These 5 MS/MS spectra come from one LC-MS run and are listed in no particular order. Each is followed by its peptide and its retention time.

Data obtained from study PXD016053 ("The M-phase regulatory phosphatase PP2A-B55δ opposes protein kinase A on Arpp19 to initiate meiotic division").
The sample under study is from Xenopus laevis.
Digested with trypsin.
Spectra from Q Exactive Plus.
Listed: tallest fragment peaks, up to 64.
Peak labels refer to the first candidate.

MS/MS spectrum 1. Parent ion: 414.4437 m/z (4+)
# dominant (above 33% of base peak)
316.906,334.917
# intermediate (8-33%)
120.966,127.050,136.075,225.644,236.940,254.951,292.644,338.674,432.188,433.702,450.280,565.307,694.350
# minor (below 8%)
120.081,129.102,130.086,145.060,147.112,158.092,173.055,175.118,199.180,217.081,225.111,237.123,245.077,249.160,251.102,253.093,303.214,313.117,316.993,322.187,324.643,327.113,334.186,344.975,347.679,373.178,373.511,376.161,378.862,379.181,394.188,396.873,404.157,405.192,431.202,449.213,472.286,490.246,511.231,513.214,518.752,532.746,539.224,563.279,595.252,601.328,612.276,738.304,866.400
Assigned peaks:
y1 +K	147.11
y2 +R	303.21
y3 +F	450.28
y3++	225.64
y4 +D	565.31
y5 +E	694.35
y5++	347.68
y6++ +D	405.19
y7 +G	866.40
y7++	433.70
y8++ +I	490.25
b4	513.21
y1-H2O	129.10
y1-NH3	130.09
y5-H2O++	338.67
b3-CH4SO	334.19
b4-CH4SO	449.21
b5-CH4SO	612.28
imm F	120.08
imm Y	136.08
Assignment: M(ox)LHDYIGDEDFRK
Probability: 98%
Retention time: 26.9 min

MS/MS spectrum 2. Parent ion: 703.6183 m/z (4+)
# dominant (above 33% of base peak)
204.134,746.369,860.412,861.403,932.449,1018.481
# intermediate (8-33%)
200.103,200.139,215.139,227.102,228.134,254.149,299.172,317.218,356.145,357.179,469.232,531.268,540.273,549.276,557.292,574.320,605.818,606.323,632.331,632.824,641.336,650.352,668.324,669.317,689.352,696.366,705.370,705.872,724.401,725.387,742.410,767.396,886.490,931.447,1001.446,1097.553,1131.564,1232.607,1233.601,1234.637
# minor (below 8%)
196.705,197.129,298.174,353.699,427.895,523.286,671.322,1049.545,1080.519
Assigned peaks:
y2 +GK	204.13
y3 +I	317.22
y5 +QE	574.32
y6 +D	689.35
y7 +G	746.37
y8 +N	860.41
y9 +A	931.45
y10 +S	1018.48
y11 +I	1131.56
y12 +T	1232.61
y24++	1234.64
b7	742.41
b10 +PEE	1097.55
b10++	549.28
b11++ +I	605.82
b12++ +A	641.34
b13++ +Q	705.37
y5-NH3	557.29
y10-NH3	1001.45
b5-NH3	523.29
b7-H2O	724.40
b7-NH3	725.39
b10-NH3	1080.52
b10-H2O++	540.27
b12-H2O++	632.33
b12-NH3++	632.82
b13-H2O++	696.37
internal PV	197.13
internal AQ	200.10
internal QV-CO	200.14
internal TI	215.14
internal PE	227.10
internal QV	228.13
internal PVT	298.17
internal AQV	299.17
internal PEE	356.15
internal PEEI	469.23
internal PEEIAQ	668.32
b11++ isotope	606.32
b13++ isotope	705.87
y9 isotope	932.45
y12 isotope	1233.60
Assignment: QSKPVTTPEEIAQVATISANGDQEIGK
Probability: 99%
Retention time: 51.9 min

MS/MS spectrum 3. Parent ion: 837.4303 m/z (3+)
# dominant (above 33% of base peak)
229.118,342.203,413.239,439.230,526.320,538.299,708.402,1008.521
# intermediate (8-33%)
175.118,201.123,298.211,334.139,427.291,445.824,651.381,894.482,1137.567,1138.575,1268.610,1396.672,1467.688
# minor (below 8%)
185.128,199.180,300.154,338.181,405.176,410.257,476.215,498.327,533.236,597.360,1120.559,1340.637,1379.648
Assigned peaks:
y1 +R	175.12
y2 +Y	338.18
y3 +T	439.23
y4 +V	538.30
y5 +L	651.38
y6 +G	708.40
y7 +W	894.48
y8 +N	1008.52
y9 +E	1137.57
y10 +M	1268.61
y12 +GA	1396.67
y13 +A	1467.69
b2 +ID	229.12
b3 +L	342.20
b5 +IA	526.32
y9-NH3	1120.56
y12-NH3	1379.65
a2	201.12
a5	498.33
internal IA	185.13
internal LIA	298.21
internal IAD	300.15
internal ADF	334.14
internal ADFA	405.18
internal DLIA	413.24
y9 isotope	1138.58
Assignment: IDLIAIADFAAGAMENWGLVTYR
Probability: 98%
Retention time: 106.5 min

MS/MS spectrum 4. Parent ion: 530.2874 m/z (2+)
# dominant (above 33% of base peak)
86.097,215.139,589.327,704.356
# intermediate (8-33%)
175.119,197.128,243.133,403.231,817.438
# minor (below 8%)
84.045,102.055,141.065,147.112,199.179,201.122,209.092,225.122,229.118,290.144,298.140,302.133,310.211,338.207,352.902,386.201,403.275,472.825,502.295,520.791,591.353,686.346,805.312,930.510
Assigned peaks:
y1 +R	175.12
y2 +D	290.14
y3 +L	403.23
y4 +V	502.30
y5 +S	589.33
y6 +D	704.36
y7 +I	817.44
y8 +L	930.51
b2 +EL	243.13
y3-NH3	386.20
y6-H2O	686.35
b2-H2O	225.12
b3-H2O	338.21
a1	102.06
a2	215.14
internal ID-CO	201.12
internal ID	229.12
internal DSV	302.13
imm E-H2O	84.05
imm L/I	86.10
Assignment: ELIDSVLDR
Probability: 99%
Retention time: 47.3 min

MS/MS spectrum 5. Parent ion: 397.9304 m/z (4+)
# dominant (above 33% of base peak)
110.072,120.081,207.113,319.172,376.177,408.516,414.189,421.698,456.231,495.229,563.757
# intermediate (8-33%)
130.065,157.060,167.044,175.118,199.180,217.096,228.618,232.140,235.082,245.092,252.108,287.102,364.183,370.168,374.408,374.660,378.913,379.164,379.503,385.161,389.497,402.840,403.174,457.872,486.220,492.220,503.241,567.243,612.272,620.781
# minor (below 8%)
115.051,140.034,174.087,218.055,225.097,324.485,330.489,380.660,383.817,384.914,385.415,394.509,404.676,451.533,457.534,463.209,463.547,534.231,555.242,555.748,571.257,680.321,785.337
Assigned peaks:
y1 +R	175.12
y2 +G	232.14
y3 +S	319.17
y4 +H	456.23
y4++	228.62
y5 +D	571.26
y6++ +R	364.18
y7++ +D	421.70
y8++ +F	495.23
y8+++	330.49
y9++ +H	563.76
y9+++	376.18
y10++ +N	620.78
y10+++	414.19
y11+++ +F	463.21
y12+++ +S	492.22
b9++	567.24
y8-H2O++	486.22
y9-NH3++	555.24
y10-NH3++	612.27
a2	174.09
internal HS	225.10
internal NH	252.11
internal FDRD	534.23
imm H	110.07
imm F	120.08
y11+++ isotope	463.55
y9-NH3++ isotope	555.75
Assignment: NSFNHFDRDHSGR
Probability: 99%
Retention time: 14.2 min